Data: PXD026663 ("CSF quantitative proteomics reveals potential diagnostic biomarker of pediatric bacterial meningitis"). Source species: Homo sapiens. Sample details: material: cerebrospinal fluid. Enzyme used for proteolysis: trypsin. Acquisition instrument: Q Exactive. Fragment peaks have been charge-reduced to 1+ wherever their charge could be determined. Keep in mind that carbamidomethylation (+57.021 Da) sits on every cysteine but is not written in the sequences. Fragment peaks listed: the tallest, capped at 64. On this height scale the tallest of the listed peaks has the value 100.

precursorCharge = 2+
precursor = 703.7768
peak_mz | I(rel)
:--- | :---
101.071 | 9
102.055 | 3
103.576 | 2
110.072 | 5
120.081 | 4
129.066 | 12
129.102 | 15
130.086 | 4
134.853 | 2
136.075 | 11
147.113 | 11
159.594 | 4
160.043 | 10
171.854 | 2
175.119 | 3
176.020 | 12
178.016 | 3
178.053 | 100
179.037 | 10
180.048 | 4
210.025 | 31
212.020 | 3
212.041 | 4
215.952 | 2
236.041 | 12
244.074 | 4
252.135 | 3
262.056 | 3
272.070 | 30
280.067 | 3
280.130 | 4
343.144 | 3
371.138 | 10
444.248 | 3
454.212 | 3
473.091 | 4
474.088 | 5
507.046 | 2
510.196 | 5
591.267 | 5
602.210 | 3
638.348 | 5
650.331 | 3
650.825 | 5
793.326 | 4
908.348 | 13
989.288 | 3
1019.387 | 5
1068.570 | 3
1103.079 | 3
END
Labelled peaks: 147.113 is y1+, 454.212 is y3+, 591.267 is y4+, 793.326 is y6+, 908.348 is y7+, 272.070 is b2+, 371.138 is b3+, 129.102 is y1-H2O+, 130.086 is y1-NH3+, 1019.387 is y8-NH3+, 510.196 is y8-NH3++, 244.074 is a2+, 343.144 is a3+, 101.071 is immonium Q, 110.072 is immonium H, 120.081 is immonium F
Best match: [Gln->pyro-Glu]-QCVQDSDHCFK
P(correct): 99%
Modifications: cyclisation to pyroglutamate on the N-terminus; Elemental formula: C57H83N17O21S2; Calculated mass: 1405.5391 Da; Mass error: -0.0 ppm; Cleavages seen: 7 of 10; Source protein: Neurogenic locus notch homolog protein 2 (NOTCH2, Q04721); Protein positions: 1631-1641; Organism: Homo sapiens; Stretches of unproven order: Q1-C2, S6-D7, C9-F10